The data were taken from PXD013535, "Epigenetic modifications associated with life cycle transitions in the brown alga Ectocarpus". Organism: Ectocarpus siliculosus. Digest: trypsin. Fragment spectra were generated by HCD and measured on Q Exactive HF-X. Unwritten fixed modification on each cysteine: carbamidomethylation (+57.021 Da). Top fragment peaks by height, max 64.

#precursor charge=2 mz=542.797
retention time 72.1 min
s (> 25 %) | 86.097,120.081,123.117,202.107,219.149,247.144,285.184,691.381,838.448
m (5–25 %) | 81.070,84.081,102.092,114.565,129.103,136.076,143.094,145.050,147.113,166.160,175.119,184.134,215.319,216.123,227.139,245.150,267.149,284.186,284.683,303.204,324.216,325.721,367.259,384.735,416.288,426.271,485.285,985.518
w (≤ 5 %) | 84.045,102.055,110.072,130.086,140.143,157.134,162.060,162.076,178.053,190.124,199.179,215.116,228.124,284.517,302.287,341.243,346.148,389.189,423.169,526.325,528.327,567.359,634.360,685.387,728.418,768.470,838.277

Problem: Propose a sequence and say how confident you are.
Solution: VFFGSMLGVK
Probability: 99%
Next best: none close

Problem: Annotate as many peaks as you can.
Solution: 147.11 y1 +K, 303.20 y3 +GV, 416.29 y4 +L, 634.36 y6 +SM, 691.38 y7 +G, 838.45 y8 +F, 985.52 y9 +F, 247.14 b2 +VF, 129.10 y1-H2O, 130.09 y1-NH3, 219.15 a2, 389.19 internal GSML, 423.17 internal FGSM, 84.08 imm(K-NH3), 86.10 imm(L/I), 120.08 imm(F)